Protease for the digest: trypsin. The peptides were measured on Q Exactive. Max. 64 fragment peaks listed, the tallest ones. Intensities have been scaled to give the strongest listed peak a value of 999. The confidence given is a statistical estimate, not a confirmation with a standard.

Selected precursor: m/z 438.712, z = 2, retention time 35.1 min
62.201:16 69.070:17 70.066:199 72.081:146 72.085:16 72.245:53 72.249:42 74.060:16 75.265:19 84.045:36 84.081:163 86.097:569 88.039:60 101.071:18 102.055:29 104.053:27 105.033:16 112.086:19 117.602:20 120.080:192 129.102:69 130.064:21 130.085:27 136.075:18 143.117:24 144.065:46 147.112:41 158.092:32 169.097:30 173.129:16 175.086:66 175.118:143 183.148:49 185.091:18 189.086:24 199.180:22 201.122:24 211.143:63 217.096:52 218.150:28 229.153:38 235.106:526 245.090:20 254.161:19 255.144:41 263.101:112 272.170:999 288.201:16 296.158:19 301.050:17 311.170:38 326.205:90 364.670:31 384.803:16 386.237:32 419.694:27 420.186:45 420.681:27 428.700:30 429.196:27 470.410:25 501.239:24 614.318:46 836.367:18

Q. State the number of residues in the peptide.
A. 7 amino acid residues.

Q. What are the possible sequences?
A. {"DFINDPR": "85%"}

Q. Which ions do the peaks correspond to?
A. 70.066 is P immonium, 86.097 is L/I immonium, 88.039 is a1, 112.086 is R-NH3 immonium, 120.080 is F immonium, 158.092 is y1-NH3, 175.118 is y1, 235.106 is a2, 245.090 is b2-H2O, 254.161 is y2-H2O, 255.144 is y2-NH3, 263.101 is b2, 272.170 is y2, 501.239 is y4, 614.318 is y5